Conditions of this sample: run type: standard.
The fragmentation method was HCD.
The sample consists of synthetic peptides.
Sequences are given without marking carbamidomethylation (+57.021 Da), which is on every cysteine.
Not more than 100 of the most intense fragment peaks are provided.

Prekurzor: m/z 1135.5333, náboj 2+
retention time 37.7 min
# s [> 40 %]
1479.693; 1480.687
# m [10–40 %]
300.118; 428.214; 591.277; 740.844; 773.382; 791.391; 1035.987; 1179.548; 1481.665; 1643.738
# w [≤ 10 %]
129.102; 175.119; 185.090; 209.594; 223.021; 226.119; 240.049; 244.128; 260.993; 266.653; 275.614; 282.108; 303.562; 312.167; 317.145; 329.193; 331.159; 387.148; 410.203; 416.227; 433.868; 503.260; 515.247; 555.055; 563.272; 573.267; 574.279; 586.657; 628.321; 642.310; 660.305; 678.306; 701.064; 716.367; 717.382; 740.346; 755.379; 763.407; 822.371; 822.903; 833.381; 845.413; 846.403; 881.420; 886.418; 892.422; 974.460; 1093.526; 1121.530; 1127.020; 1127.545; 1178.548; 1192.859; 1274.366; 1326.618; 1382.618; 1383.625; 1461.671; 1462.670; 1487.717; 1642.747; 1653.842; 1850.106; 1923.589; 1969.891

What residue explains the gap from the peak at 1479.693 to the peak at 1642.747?
Gap of 163.054 observed, consistent with residue mass 163.063 for tyrosine (Y).

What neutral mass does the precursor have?
The calculation (m/z − 1.00728) × 2 returns 2269.052 Da.

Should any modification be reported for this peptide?
No.

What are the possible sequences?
{"LSPSDKYPGFGFEEAAASSPGR": "90%"}

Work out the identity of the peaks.
m/z 175.119: y1 +R
m/z 329.193: y3 +PG
m/z 416.227: y4 +S
m/z 503.260: y5 +S
m/z 716.367: y8 +AAA
m/z 845.413: y9 +E
m/z 974.460: y10 +E
m/z 1121.530: y11 +F
m/z 1178.548: y12 +G
m/z 1382.618: y14 +GF
m/z 1479.693: y15 +P
m/z 740.346: y15++
m/z 1642.747: y16 +Y
m/z 628.321: b6
m/z 791.391: b7 +Y
m/z 312.167: y3-NH3
m/z 1461.671: y15-H2O
m/z 1462.670: y15-NH3
m/z 773.382: b7-H2O
m/z 1127.020: parent-NH3++
m/z 282.108: int(PSD-H2O)
m/z 300.118: int(PSD)
m/z 317.145: int(AASS)
m/z 331.159: int(SDK)
m/z 387.148: int(SPSD)
m/z 428.214: int(PSDK)
m/z 591.277: int(PSDKY)
m/z 1179.548: y12 isotope
m/z 1383.625: y14 isotope

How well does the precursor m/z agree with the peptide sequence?
The calculated m/z equals 1135.5398; accordingly, the error equals -5.8 ppm.

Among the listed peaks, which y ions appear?
y1, y3, y4, y5, y8, y9, y10, y11, y12, y14, y15 and y16.